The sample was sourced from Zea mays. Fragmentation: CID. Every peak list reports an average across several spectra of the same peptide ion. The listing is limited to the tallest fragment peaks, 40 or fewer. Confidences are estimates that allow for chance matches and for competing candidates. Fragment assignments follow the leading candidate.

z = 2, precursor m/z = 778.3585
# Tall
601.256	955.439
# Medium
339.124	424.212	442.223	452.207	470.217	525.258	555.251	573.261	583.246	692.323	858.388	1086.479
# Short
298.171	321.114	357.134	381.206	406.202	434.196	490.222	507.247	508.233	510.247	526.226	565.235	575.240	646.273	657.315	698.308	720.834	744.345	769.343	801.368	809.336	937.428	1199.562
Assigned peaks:
381.206  y3
510.247  y4
657.315  y5
744.345  y6
801.368  y7
858.388  y8
955.439  y9
1086.479  y10
1199.562  y11
692.323  y13²⁺
720.834  y14²⁺
357.134  b4
470.217  b5
601.256  b6
698.308  b7
937.428  y9-H2O
339.124  b4-H2O
452.207  b5-H2O
583.246  b6-H2O
442.223  a5
573.261  a6
769.343  prec-H2O²⁺
298.171  internal PSL
575.240  internal PGGSFE
Ranked matches:
1. N[Deamidated]GPSLMPGGSFEAYK - 0.99
Monoisotopic mass: 1554.7024 Da; Matched intensity: 85%; Bond coverage: 11 of 14; Order not shown by the fragments: P3-S4, A13-K15